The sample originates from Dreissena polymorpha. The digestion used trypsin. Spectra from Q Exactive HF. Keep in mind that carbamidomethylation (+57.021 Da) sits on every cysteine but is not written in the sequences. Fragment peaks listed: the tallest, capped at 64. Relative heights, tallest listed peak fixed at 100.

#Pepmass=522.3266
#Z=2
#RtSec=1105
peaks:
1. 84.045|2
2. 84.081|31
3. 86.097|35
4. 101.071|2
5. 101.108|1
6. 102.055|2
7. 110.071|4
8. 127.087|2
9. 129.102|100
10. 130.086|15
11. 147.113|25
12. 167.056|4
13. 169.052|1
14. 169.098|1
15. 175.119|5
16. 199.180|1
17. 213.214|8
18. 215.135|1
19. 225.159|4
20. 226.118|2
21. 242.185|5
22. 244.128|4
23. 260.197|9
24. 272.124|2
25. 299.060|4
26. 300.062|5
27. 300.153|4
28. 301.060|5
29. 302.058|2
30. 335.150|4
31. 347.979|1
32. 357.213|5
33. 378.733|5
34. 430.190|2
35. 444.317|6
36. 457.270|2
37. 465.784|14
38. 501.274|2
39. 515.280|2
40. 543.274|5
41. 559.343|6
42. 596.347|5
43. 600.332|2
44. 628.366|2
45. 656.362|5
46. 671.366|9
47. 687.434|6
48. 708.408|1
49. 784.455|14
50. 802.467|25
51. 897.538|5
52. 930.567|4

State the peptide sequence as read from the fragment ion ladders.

The neutral mass of the precursor (m/z 522.3266, 2+) is 1042.639 Da.

y ladder, read from the C-terminal end, beginning with water plus a proton (19.018):
y1 147.113: +128.095 = K
y2 260.197: +113.084 = L/I
y4 444.317: +184.120 = tentatively A + L/I, order unknown
y5 559.343: +115.026 = D
y6 687.434: +128.091 = K
y7 802.467: +115.033 = D
y8 930.567: +128.100 = K
Gap between the last y ion and the whole peptide (MH+): 113.08 = L/I

b series, read from the N-terminus, starting from a proton (1.007):
b2 242.185: +241.178 = tentatively K + L/I, order unknown
b3 357.213: +115.028 = D
b5 600.332: +243.119 = tentatively D + K, or G + W, or R + S, order unknown
b6 671.366: +71.034 = A
b7 784.455: +113.089 = L/I
b8 897.538: +113.083 = L/I
Interval from the last b ion to the full peptide (MH+ less H2O): 128.10 = K

Assigned peptide LKDKDALLK, theoretical mass 1042.639 Da. The steps do not tell L from I, so the letters chosen there are not shown by the ladders.

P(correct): 0.99
Fragment matches: y1 +K at 147.113 | y2 +L at 260.197 | y4 +AL at 444.317 | y5 +D at 559.343 | y6 +K at 687.434 | y7 +D at 802.467 | y8 +K at 930.567 | y8^2 at 465.784 | b2 +LK at 242.185 | b3 +D at 357.213 | b5 +KD at 600.332 | b6 +A at 671.366 | b7 +L at 784.455 | b8 +L at 897.538 | y1-H2O at 129.102 | y1-NH3 at 130.086 | y8-NH3^2 at 457.270 | b2-NH3 at 225.159 | internal KD at 244.128 | internal DAL at 300.153 | internal DKDA at 430.190 | K-NH3 immonium at 84.081 | L/I immonium at 86.097 | K immonium at 101.108